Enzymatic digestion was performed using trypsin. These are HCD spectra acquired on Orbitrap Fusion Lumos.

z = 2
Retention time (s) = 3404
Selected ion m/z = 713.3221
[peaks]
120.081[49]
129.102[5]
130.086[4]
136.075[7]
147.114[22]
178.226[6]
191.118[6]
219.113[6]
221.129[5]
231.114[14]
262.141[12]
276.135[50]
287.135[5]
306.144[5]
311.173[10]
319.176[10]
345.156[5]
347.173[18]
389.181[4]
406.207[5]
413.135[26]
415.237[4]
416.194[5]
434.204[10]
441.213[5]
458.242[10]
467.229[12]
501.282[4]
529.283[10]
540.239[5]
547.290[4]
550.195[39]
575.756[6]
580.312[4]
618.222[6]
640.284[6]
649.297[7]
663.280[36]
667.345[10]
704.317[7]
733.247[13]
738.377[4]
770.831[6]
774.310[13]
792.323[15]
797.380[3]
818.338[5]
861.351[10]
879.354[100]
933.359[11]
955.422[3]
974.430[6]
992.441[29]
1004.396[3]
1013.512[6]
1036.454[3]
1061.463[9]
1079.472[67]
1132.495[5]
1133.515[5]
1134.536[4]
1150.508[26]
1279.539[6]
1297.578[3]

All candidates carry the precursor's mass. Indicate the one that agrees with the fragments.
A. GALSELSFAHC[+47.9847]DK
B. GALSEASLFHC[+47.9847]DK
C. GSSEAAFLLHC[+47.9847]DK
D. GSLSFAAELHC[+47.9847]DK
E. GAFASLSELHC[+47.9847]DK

Option E: GAFASLSELHC[+47.9847]DK.

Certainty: 0.90
Assignments:
mz,ion
120.081,F immonium
129.102,y1-H2O
130.086,y1-NH3
147.114,y1
191.118,internal-AF-CO
219.113,internal-AF
262.141,y2
276.135,b3
306.144,internal-FAS
319.176,a4
347.173,b4
406.207,a5
413.135,y3
416.194,b5-H2O
434.204,b5
467.229,internal-SELH
529.283,b6-H2O
540.239,y9^2+
547.290,b6
550.195,y4
575.756,y10^2+
640.284,y11-H2O^2+
649.297,y11^2+
663.280,y5
704.317,precursor-H2O^2+
774.310,y6-H2O
792.323,y6
861.351,y7-H2O
879.354,y7
974.430,y8-H2O
992.441,y8
1013.512,b10
1061.463,y9-H2O
1079.472,y9
1132.495,y10-H2O
1150.508,y10
1279.539,b12
1297.578,y11